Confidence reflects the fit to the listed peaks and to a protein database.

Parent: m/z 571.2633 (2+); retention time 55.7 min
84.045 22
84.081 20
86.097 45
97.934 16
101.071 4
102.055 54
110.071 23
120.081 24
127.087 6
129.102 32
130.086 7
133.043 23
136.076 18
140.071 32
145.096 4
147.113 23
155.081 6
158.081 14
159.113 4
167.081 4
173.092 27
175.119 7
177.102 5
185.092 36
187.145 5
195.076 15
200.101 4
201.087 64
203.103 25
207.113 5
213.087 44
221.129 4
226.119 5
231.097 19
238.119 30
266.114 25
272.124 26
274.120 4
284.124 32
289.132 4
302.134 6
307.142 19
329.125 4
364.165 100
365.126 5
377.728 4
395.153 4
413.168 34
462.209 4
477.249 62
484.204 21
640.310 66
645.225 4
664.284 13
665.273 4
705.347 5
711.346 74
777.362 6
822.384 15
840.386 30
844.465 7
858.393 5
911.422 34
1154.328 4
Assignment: ETAEAYLGC[Carbamidomethyl]K - confident
Modifications: carbamidomethylation on C9
Chemical formula: C48H76N12O18S
Precursor mass error: -0.1 ppm
Taxon: Nematostella vectensis
Measured neutral mass: 1140.512 Da
Order taken from the database: E1-T2
Identified fragments: y1 = 147.113, y2 = 307.142, y3 = 364.165, y4 = 477.249, y5 = 640.310, y6 = 711.346, y7 = 840.386, y8 = 911.422, b2 = 231.097, b3 = 302.134, b6 = 665.273, y1-H2O = 129.102, y1-NH3 = 130.086, y2-H2O = 289.132, y7-H2O = 822.384, b2-H2O = 213.087, b3-H2O = 284.124, b4-H2O = 413.168, b5-H2O = 484.204, a1 = 102.055, a2 = 203.103, int. TA-CO = 145.096, int. TA-H2O = 155.081, int. TA = 173.092, int. AE = 201.087, int. AEA = 272.124, imm(E-H2O) = 84.045, imm(K-NH3) = 84.081, imm(L/I) = 86.097, imm(C(cam)) = 133.043, imm(Y) = 136.076

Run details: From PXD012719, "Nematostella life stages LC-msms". Source species: Nematostella vectensis. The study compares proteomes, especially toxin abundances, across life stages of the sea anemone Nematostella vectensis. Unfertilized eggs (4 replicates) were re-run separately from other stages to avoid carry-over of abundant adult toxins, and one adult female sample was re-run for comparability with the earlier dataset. For digestion, trypsin was used. Tandem mass spectra were obtained on Q Exactive by means of HCD fragmentation.